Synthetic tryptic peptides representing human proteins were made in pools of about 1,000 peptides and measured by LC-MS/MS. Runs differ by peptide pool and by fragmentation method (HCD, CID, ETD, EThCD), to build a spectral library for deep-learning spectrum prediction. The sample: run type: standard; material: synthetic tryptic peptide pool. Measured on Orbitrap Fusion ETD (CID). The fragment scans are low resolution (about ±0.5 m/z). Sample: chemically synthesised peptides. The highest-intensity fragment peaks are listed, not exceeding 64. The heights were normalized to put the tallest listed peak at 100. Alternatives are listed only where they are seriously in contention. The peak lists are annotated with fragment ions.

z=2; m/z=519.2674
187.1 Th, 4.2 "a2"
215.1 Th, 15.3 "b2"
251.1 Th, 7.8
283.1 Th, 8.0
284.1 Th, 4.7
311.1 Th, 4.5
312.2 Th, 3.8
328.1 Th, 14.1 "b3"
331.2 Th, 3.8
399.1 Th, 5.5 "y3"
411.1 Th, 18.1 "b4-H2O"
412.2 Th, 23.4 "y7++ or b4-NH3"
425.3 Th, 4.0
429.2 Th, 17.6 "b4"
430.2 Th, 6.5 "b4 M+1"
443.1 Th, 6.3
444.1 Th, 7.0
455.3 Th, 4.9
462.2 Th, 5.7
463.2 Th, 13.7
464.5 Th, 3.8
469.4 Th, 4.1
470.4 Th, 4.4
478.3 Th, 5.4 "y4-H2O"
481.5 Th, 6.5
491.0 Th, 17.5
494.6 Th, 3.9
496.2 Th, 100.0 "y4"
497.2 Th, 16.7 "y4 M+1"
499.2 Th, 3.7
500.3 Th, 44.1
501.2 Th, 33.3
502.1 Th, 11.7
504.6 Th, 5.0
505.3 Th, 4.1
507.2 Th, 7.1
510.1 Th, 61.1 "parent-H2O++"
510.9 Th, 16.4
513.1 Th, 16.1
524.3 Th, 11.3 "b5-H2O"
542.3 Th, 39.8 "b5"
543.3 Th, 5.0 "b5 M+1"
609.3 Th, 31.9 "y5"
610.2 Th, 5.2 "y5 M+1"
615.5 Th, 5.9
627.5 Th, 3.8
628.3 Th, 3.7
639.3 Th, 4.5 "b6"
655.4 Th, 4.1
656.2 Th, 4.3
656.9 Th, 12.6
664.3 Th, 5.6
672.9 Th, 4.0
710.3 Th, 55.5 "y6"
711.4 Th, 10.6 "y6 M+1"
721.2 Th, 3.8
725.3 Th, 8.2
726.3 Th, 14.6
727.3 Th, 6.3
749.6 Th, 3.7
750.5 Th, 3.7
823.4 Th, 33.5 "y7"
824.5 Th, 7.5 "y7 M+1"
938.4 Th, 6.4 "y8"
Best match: VDITLPHNE
Conf.: confident, 99%
Alternative assignments: -
Mods: none | Chemical formula: C45H72N12O16 | Calculated mass: 1036.5189 Da | Precursor error: +1.3 ppm | Share of listed intensity explained: 59% | Cleavages seen: 6 of 8 | Observed mass: 1036.520 Da | Specificity: one end was not made by the enzyme